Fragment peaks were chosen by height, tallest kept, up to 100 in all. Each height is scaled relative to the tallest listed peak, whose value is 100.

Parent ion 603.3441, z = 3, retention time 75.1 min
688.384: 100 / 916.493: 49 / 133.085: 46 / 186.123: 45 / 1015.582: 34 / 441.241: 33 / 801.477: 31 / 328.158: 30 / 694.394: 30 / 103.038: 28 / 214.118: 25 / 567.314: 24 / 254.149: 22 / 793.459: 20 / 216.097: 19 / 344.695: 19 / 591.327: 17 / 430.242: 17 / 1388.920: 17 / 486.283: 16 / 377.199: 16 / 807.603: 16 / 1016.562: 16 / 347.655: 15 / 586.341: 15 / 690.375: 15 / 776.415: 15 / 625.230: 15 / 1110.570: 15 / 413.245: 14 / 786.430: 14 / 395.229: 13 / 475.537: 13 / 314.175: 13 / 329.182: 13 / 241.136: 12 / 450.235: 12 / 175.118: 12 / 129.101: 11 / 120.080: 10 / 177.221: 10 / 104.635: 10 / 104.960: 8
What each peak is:
  129.10 y1-H2O
  186.12 a2
  214.12 b2
  254.15 internal PGV
  328.16 b3
  344.70 y6++
  377.20 y3
  413.25 a4
  441.24 b4
  450.24 y8-NH3++
  567.31 internal PGVVVD
  591.33 y5
  688.38 y6
  694.39 b7
  776.42 b8-NH3
  793.46 b8
  801.48 y7
  916.49 y8
  1015.58 y9
Possible identities: {"NVNLPGVVVDLPTLTEK": "99%"}
PTMs: none
Molecular formula: C81H138N20O26
Calculated monoisotopic mass: 1807.0091 Da
Error: +0.7 ppm
Matched intensity: 59%
Cleavages seen: 10 of 16

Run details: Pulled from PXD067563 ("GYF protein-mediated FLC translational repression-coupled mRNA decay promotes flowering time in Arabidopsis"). Derived from Arabidopsis thaliana. Sample conditions: material: seedlings; time: 1 week old; genotype: wild type; treatment: GFP-Trap pull-down; extract: GFP-Trap immunoprecipitate, on-bead digest. Digestion: trypsin. Spectra were acquired by HCD fragmentation; the instrument was Orbitrap Eclipse.